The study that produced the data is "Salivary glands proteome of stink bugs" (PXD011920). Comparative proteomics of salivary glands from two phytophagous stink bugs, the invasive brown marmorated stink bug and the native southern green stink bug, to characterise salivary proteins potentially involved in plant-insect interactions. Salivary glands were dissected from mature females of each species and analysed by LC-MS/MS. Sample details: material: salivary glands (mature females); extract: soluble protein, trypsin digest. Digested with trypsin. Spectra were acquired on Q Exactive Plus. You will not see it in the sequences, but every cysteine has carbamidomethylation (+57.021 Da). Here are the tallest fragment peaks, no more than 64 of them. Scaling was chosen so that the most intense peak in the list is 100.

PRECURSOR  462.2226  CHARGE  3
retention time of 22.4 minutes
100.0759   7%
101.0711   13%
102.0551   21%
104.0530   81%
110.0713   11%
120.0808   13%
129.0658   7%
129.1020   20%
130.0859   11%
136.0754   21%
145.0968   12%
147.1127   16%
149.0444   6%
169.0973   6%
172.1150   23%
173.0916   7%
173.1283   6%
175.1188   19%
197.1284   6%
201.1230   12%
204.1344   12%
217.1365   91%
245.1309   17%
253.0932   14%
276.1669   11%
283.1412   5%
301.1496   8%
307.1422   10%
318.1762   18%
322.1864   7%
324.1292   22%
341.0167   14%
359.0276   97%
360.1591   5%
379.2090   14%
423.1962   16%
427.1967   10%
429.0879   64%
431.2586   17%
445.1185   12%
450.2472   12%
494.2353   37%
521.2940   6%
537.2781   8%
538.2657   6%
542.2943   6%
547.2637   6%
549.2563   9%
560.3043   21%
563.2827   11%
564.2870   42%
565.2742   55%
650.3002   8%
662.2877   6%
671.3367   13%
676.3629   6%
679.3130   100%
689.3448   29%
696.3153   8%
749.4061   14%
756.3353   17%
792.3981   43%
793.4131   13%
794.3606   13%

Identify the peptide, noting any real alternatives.
DHAVAAMEELNGK (0.99)

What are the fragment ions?
M immonium at 104.0530, b6 at 565.2742, b5 at 494.2353, y6 at 689.3448, b3 at 324.1292, y5 at 560.3043, E immonium at 102.0551, y1-H2O at 129.1020, y3 at 318.1762, y4 at 431.2586, b4 at 423.1962, y1 at 147.1127, b2 at 253.0932, internal HAVA at 379.2090, y6-H2O at 671.3367, y2 at 204.1344, y1-NH3 at 130.0859, H immonium at 110.0713, b7 at 696.3153, y3-NH3 at 301.1496, a6 at 537.2781, y5-H2O at 542.2943, b6-H2O at 547.2637, b6^2+ at 283.1412